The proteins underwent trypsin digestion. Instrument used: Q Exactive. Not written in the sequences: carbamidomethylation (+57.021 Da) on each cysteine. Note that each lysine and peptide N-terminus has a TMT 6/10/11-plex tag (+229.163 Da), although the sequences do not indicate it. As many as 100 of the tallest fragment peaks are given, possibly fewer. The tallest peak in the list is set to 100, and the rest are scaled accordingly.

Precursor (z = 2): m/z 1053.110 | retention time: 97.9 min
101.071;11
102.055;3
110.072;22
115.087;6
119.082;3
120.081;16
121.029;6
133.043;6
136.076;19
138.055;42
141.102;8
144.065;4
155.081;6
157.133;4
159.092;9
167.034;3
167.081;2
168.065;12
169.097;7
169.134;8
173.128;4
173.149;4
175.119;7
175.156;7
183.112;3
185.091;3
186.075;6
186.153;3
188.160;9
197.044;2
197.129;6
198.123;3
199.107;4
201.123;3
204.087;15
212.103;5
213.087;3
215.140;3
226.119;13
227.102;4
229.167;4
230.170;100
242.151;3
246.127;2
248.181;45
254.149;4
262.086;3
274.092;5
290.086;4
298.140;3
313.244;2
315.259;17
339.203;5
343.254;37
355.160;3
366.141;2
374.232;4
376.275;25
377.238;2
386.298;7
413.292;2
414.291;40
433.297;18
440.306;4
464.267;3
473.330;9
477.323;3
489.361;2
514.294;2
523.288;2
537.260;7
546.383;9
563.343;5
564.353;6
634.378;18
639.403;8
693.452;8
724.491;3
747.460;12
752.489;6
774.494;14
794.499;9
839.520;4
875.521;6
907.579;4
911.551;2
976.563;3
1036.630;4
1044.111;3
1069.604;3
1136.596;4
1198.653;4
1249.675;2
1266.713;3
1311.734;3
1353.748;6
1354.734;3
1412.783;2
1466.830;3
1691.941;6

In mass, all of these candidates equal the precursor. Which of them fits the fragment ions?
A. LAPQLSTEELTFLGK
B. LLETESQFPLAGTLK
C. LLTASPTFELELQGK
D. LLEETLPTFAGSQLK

The answer is A. Matches (b and y ions) = 20 for A, 3 for B, 3 for C and 3 for D.

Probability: 90%
Assignments:
ion	m/z
imm. Q	101.071
imm. E	102.055
imm. F	120.081
intact tag	230.170
a1	315.259
PQL internal	339.203
b1	343.254
y1	376.275
a2	386.298
b2	414.291
y2	433.297
y3	546.383
b4	639.403
y4	693.452
a5	724.491
b5	752.489
y5	794.499
b6	839.520
y6	907.579
y7	1036.630
p-H2O^2	1044.111
b8	1069.604
b9	1198.653
y9	1266.713
b10	1311.734
y10	1353.748
b11	1412.783
y11	1466.830
y13	1691.941